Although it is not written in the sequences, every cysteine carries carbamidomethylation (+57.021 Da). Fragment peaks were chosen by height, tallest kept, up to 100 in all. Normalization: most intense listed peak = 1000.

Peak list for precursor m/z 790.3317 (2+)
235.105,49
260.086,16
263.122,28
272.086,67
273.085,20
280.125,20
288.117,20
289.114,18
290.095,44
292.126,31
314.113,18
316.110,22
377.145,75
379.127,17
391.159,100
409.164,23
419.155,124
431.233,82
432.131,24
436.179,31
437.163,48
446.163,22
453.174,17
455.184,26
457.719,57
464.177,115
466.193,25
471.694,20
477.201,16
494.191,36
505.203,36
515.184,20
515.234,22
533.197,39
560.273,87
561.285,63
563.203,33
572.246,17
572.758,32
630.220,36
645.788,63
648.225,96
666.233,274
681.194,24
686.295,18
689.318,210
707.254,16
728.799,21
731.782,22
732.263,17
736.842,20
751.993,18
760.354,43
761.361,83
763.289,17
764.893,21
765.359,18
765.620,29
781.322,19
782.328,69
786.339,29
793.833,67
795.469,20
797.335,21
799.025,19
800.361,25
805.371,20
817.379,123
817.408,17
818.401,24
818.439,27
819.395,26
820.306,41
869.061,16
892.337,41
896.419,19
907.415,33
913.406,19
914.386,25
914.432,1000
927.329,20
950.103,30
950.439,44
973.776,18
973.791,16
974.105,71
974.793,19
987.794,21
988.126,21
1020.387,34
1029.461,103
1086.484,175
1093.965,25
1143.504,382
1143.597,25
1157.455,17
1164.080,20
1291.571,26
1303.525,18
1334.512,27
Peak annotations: 431.23 -> y4+ | 560.27 -> y5+ | 689.32 -> y6+ | 760.35 -> y7+ | 817.38 -> y8+ | 914.43 -> y9+ | 457.72 -> y9++ | 1029.46 -> y10+ | 515.23 -> y10++ | 1086.48 -> y11+ | 1143.50 -> y12+ | 572.25 -> y12++ | 645.79 -> y13++ | 290.10 -> b3+ | 437.16 -> b4+ | 494.19 -> b5+ | 666.23 -> b7+ | 763.29 -> b8+ | 820.31 -> b9+ | 1020.39 -> b11+ | 1334.51 -> b14+ | 800.36 -> y8-NH3+ | 896.42 -> y9-H2O+ | 272.09 -> b3-H2O+ | 419.16 -> b4-H2O+ | 533.20 -> b6-H2O+ | 648.23 -> b7-H2O+ | 466.19 -> a5+ | 781.32 -> prec-H2O++ | 235.11 -> internal-SF | 292.13 -> internal-SFG | 377.15 -> internal-FGGD
Sequence: SDSFGGDPGAEEGQAR, near certain
Mods: none; Molecular formula: C63H94N20O28; Error: -3.7 ppm; Intensity explained: 64%; From protein: DNA replication licensing factor MCM5 (Mcm5, P49718); Residues: 12-27; Organism: Mus musculus; Precursor neutral mass: 1578.649 Da

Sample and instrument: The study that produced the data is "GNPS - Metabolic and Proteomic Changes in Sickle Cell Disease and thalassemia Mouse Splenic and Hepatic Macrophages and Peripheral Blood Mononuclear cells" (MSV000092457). Source organism: Mus musculus. Macrophages isolated from spleen and liver, plus peripheral blood mononuclear cells, from mice; metabolomic and proteomic LC-MS on a timsTOF Pro 2. Recorded for this sample: material: spleen macrophages; health: beta-thalassemia; genotype: Hbbth3/+ (heterozygous beta1/beta2 globin deletion). Proteolysis: trypsin. The data come from timsTOF Pro 2.